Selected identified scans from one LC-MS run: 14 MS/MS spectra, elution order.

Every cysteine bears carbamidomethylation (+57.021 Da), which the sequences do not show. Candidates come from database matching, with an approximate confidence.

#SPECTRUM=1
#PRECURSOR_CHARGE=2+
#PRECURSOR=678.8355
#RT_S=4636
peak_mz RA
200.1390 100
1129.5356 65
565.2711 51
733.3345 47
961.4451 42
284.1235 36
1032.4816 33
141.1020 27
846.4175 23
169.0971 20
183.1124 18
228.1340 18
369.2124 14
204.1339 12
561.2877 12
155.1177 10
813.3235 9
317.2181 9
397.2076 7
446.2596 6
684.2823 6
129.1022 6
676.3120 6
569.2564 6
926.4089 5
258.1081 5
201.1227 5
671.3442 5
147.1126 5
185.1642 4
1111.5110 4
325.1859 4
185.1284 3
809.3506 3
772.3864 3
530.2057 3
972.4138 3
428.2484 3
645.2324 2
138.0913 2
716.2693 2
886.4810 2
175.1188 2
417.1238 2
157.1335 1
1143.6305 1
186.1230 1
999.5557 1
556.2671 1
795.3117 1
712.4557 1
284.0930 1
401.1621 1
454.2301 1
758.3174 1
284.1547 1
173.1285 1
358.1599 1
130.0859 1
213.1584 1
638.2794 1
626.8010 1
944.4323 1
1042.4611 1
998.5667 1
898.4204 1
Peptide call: NLPADIGDDELGK
Conf.: confident
Monoisotopic mass: 1355.6569 Da; Measured neutral mass: 1355.656 Da; Order not shown by the fragments: N1-L2
Annotated peaks:
200.1390	a2
1129.5356	y11
565.2711	y11 2+
733.3345	y7
961.4451	y9
284.1235	internal PAD
1032.4816	y10
141.1020	internal PA-CO
846.4175	y8
169.0971	internal PA
228.1340	b2
204.1339	y2
561.2877	y5
317.2181	y3
397.2076	internal LPAD
446.2596	y4
129.1022	y1-H2O
676.3120	y6
569.2564	internal PADIGD
147.1126	y1
325.1859	b3
428.2484	y4-H2O
417.1238	internal GDDE
186.1230	y2-H2O
556.2671	y11-H2O 2+
454.2301	internal PADIG
358.1599	internal DEL
130.0859	y1-NH3

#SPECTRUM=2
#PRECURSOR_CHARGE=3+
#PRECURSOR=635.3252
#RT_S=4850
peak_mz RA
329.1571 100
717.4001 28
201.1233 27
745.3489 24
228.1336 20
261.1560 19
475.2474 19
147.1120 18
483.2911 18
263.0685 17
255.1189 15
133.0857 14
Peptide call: VQAAIM(ox)DISQNPM(ox)NIVK
Conf.: fairly confident
Monoisotopic mass: 1902.9543 Da; Organism: Chlamydomonas reinhardtii; Measured neutral mass: 1902.954 Da; Order not shown by the fragments: V1-Q2, A3-I5, M6-D7, I8-N11, P12-V16
Annotated peaks:
717.4001	y6
745.3489	b7
228.1336	b2
147.1120	y1
483.2911	b5

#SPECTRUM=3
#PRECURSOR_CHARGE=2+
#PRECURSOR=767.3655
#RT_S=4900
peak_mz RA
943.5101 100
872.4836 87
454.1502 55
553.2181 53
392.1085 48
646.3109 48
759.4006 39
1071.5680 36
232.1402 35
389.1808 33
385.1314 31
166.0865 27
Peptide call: DEM(ox)AQALIEVGEGR
Conf.: confident
Monoisotopic mass: 1532.7141 Da; Organism: Chlamydomonas reinhardtii; Measured neutral mass: 1532.716 Da; Order not shown by the fragments: D1-M3, E9-E12, G13-R14
Annotated peaks:
943.5101	y9
872.4836	y8
392.1085	b3
646.3109	y6
759.4006	y7
1071.5680	y10
232.1402	y2

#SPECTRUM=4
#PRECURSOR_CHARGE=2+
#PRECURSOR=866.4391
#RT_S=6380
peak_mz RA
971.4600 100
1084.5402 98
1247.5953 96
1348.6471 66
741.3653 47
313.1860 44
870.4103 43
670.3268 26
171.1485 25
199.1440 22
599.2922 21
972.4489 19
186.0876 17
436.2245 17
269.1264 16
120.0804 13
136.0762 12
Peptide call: VVNATYLTEAAYFGGR
Conf.: confident
Monoisotopic mass: 1730.8628 Da; Organism: Chlamydomonas reinhardtii; Measured neutral mass: 1730.864 Da; Order not shown by the fragments: F13-R16
Annotated peaks:
971.4600	y9
1084.5402	y10
1247.5953	y11
1348.6471	y12
741.3653	y7
313.1860	b3
870.4103	y8
670.3268	y6
171.1485	a2
199.1440	b2
599.2922	y5
186.0876	internal NA
436.2245	y4
120.0804	imm. F
136.0762	imm. Y

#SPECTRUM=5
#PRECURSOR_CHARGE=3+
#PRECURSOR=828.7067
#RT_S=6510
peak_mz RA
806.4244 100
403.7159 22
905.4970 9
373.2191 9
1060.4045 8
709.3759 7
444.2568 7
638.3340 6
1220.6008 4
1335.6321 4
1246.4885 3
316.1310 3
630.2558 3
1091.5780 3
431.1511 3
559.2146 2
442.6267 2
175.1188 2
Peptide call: ADFPAM(ox)NEAWDEWVPAGHAPTR
Conf.: fairly confident
Monoisotopic mass: 2483.0964 Da; Organism: Chlamydomonas reinhardtii; Measured neutral mass: 2483.098 Da; Order not shown by the fragments: A1-W10, G17-H18, P20-T21
Annotated peaks:
806.4244	y8
403.7159	y8 2+
905.4970	y9
373.2191	y3
709.3759	y7
444.2568	y4
638.3340	y6
1220.6008	y11
1335.6321	y12
1246.4885	b11-H2O
316.1310	b3-H2O
630.2558	internal PAM(ox)NEA
1091.5780	y10
559.2146	internal PAM(ox)NE
175.1188	y1

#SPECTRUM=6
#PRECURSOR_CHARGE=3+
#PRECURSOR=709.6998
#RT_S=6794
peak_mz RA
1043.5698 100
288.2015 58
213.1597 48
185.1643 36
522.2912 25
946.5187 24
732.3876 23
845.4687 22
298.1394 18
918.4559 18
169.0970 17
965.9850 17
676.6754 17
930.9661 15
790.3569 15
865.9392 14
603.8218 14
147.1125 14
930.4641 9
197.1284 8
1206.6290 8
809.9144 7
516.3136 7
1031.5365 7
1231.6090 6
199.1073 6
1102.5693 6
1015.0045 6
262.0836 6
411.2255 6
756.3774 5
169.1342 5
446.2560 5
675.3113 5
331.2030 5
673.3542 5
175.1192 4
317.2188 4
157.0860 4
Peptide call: VPAEISDALEAIKDNDEAVK
Conf.: confident
Monoisotopic mass: 2126.0743 Da; Organism: Chlamydomonas reinhardtii; Measured neutral mass: 2126.078 Da; Order not shown by the fragments: I5-L9, D14-D16, A18-V19
Annotated peaks:
298.1394	internal PAE
918.4559	y8
965.9850	y18 2+
676.6754	y19 3+
930.9661	y17 2+ isotope
790.3569	y7
865.9392	y16 2+
147.1125	y1
930.4641	y17 2+
197.1284	b2
1031.5365	y9
1231.6090	y11
1102.5693	y10
411.2255	internal PAEI
169.1342	a2
446.2560	y4
317.2188	y3

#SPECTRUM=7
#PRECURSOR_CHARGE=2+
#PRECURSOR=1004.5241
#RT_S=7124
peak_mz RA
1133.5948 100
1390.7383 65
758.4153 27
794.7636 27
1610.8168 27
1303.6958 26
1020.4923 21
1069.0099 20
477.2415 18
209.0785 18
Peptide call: IAAAAGYSGIIFDQADLGVR
Conf.: fairly confident
Monoisotopic mass: 2007.0425 Da; Organism: Chlamydomonas reinhardtii; Measured neutral mass: 2007.034 Da; Order not shown by the fragments: I1-A5, G6-Y7, G9-I10, I11-D13, Q14-R20
Annotated peaks:
1133.5948	y10
1390.7383	y13
758.4153	y7
1610.8168	y15
1303.6958	y12

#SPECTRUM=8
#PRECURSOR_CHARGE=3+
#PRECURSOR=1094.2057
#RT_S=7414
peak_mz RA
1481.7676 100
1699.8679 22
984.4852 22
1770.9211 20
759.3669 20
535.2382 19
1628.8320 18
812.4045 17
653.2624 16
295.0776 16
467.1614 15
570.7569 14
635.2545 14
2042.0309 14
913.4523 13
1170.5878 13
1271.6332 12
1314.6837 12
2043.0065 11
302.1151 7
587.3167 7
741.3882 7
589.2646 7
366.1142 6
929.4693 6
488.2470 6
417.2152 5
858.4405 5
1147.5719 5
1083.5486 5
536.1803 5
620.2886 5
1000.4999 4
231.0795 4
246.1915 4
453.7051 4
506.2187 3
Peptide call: M(ox)M(ox)ATSVPGVYAVGDVAAFPLTSVATGQESHVR
Conf.: fairly confident
Monoisotopic mass: 3279.5904 Da; Organism: Chlamydomonas reinhardtii; Measured neutral mass: 3279.595 Da; Order not shown by the fragments: S5-V6, P7-V12, G13-V15, P19-L20, G26-R32
Annotated peaks:
1481.7676	y14
1699.8679	y16
984.4852	y9
1770.9211	y17
1628.8320	y15
812.4045	y7
653.2624	b6
295.0776	b2
467.1614	b4
635.2545	b6-H2O
2042.0309	y20
913.4523	y8
1170.5878	y11
1271.6332	y12
1314.6837	y26 2+
302.1151	b3-CH4SO
587.3167	internal PGVYAV
741.3882	y14 2+
589.2646	b6-CH4SO
366.1142	b3
488.2470	internal PGVYA
417.2152	internal PGVY
1083.5486	y10
536.1803	b5-H2O
231.0795	b2-CH4SO

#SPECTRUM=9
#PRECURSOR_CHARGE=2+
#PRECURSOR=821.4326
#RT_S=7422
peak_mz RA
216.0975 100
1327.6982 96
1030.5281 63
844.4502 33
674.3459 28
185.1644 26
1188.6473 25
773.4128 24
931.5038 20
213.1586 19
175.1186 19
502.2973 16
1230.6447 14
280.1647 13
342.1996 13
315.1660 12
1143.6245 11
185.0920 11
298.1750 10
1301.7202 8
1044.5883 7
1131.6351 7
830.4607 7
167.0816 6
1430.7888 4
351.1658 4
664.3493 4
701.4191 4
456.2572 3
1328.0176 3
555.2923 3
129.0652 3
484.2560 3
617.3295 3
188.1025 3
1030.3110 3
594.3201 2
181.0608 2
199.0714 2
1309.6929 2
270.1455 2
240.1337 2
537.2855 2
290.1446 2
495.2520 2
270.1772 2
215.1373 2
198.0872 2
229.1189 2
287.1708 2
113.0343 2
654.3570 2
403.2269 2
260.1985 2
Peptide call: TNVPSIWAVGDVIDR
Conf.: confident
Monoisotopic mass: 1640.8522 Da; Organism: Chlamydomonas reinhardtii; Measured neutral mass: 1640.851 Da; Order not shown by the fragments: T1-N2, S5-I6
Annotated peaks:
216.0975	b2
1327.6982	y12
1030.5281	y9
844.4502	y8
674.3459	y6
773.4128	y7
175.1186	y1
502.2973	y4
1230.6447	y11
280.1647	internal PSI-H2O
315.1660	b3
185.0920	internal PS
298.1750	internal PSI
167.0816	internal PS-H2O
664.3493	y12 2+
555.2923	internal PSIWA
484.2560	internal PSIW
617.3295	y5
188.1025	a2
594.3201	b6-H2O
199.0714	b2-NH3
1309.6929	y12-H2O
290.1446	y2
198.0872	b2-H2O
229.1189	internal ID
287.1708	a3
654.3570	internal PSIWAV
403.2269	y3
Further peaks fit a co-eluting peptide: LVELGSLTEAQELLK (2+, m/z 821.96): b2 213.1586, y2 260.1985, b3 342.1996, y6 701.4191, y7 830.4607, y8 931.5038, y9 1044.5883, y11 1188.6473, y12 1301.7202

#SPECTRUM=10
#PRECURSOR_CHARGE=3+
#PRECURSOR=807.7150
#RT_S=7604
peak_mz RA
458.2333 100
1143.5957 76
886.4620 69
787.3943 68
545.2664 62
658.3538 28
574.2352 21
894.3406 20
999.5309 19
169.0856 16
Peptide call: EASNM(ox)TDEISALGSLVELSGPER
Conf.: fairly confident
Monoisotopic mass: 2420.1377 Da; Organism: Chlamydomonas reinhardtii; Measured neutral mass: 2420.123 Da; Order not shown by the fragments: E1-L12, G13-S14, G20-R23
Annotated peaks:
458.2333	y4
1143.5957	y11
886.4620	y8
787.3943	y7
545.2664	y5
658.3538	y6
999.5309	y9

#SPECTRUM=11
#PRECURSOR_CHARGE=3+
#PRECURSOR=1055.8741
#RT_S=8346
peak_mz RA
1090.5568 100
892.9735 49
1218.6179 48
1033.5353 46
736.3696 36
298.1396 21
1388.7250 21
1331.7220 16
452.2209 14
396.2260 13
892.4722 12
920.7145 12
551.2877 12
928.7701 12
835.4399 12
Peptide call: GESPEAVADTLLQAPGLQGLQGPTVANVYNR
Conf.: fairly confident
Monoisotopic mass: 3164.6102 Da; Organism: Chlamydomonas reinhardtii; Measured neutral mass: 3164.600 Da; Order not shown by the fragments: G1-A14, P15-Q18, G19-L20, P23-T24, A26-N27, Y29-R31
Annotated peaks:
1090.5568	y10
1218.6179	y11
1033.5353	y9
736.3696	y6
298.1396	internal PEA
1388.7250	y13
452.2209	y3
892.4722	y17 2+
551.2877	y4
835.4399	y7

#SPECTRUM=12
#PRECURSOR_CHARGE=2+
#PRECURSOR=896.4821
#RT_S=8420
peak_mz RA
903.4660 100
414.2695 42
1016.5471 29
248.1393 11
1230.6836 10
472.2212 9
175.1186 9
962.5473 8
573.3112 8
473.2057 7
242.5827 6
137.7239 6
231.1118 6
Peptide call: IFTAETLLPGAAGLFDR
Conf.: fairly confident
Monoisotopic mass: 1790.9567 Da; Organism: Chlamydomonas reinhardtii; Measured neutral mass: 1790.950 Da; Order not shown by the fragments: I1-E5, T6-L7, P9-D16
Annotated peaks:
903.4660	y9
1016.5471	y10
1230.6836	y12
175.1186	y1

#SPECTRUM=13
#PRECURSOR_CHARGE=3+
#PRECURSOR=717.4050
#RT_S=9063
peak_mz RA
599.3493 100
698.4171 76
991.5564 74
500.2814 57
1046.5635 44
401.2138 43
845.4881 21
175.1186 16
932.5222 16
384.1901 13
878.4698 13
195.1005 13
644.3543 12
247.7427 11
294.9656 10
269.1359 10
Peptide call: IQVHTLLDALNSFVVVPER
Conf.: confident
Monoisotopic mass: 2149.1895 Da; Measured neutral mass: 2149.193 Da; Order not shown by the fragments: I1-A9, P17-E18
Annotated peaks:
599.3493	y5
698.4171	y6
991.5564	b9
500.2814	y4
1046.5635	y9
401.2138	y3
845.4881	y7
175.1186	y1
932.5222	y8
384.1901	y3-NH3
644.3543	b12-H2O 2+

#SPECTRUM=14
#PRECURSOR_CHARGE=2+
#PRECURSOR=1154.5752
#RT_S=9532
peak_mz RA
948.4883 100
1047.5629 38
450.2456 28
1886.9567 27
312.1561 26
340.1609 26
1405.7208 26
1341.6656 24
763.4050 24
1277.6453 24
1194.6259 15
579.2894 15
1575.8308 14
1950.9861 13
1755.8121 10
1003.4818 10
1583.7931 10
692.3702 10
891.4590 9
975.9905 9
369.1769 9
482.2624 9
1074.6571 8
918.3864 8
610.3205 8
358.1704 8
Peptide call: AGGATPVDGLQM(ox)FVGQALEQFR
Conf.: fairly confident
Monoisotopic mass: 2307.1318 Da; Organism: Chlamydomonas reinhardtii; Measured neutral mass: 2307.136 Da; Order not shown by the fragments: A1-T5, P6-Q11, Q20-R22
Annotated peaks:
948.4883	y8
1047.5629	y9
450.2456	y3
312.1561	internal PVD
340.1609	b5-H2O
1405.7208	y12-CH4SO
1341.6656	y11
763.4050	y6
1194.6259	y10
579.2894	y4
1575.8308	y14-CH4SO
1950.9861	y17
692.3702	y5
891.4590	y7
975.9905	y17 2+
369.1769	internal PVDG
482.2624	internal PVDGL
610.3205	internal PVDGLQ
358.1704	b5

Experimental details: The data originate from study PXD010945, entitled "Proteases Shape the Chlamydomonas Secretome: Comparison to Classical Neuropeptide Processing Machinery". Material from Chlamydomonas reinhardtii was analysed. Soluble secretome of mating Chlamydomonas reinhardtii gametes (plus and minus mixed) was analysed to find proteases and cleaved extracellular matrix proteins such as pherophorins. Proteins were fractionated by SDS-PAGE gel slices and identified by LC-MS/MS. Runs are replicate secretome preparations without a comparison between conditions. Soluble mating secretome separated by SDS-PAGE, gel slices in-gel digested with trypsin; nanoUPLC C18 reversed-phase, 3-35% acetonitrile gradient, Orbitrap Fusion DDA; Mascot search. Sample details: material: soluble secretome of mating gametes; extract: SDS-PAGE gel slice, tryptic digest. Proteolysis was carried out with trypsin. Measurements were performed with Orbitrap Fusion as the instrument.